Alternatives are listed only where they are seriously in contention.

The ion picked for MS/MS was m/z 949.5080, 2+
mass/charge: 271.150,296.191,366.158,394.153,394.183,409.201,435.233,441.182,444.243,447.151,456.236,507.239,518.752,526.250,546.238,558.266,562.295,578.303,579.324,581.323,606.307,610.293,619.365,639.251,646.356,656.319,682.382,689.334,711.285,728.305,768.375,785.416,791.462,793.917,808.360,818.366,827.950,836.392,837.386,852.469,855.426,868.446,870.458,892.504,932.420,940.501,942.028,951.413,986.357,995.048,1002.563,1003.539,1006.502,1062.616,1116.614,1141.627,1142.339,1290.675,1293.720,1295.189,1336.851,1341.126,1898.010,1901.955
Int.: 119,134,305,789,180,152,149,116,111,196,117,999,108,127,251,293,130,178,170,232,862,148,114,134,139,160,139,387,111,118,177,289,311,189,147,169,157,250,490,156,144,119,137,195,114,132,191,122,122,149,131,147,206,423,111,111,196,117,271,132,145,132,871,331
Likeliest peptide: C(pyrocam)LHIVTEAVTPLGTYLK
Probability: 0.40
Alternative assignments: none found
Measured neutral mass: 1897.001 Da
Annotation: 366.158 -> a3+; 394.153 -> b3+; 507.239 -> b4+; 581.323 -> y5+; 606.307 -> b5+; 689.334 -> b6-H2O+; 791.462 -> y7+; 836.392 -> b7+; 892.504 -> y8+; 940.501 -> prec-H2O++; 1006.502 -> b9+; 1062.616 -> y10+; 1898.010 -> prec+

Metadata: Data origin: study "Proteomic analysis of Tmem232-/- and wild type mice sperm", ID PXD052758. Species of origin: Mus musculus. The sample: material: sperm from caudal epididymis; time: 8 weeks old; multiplexed genotypes: Tmem232 knockout and wild type. Digestion enzyme: trypsin. Tandem mass spectra were obtained on timsTOF Pro. Peaks come from MaxQuant's processed lists, in which most multiply charged fragments are given as 1+.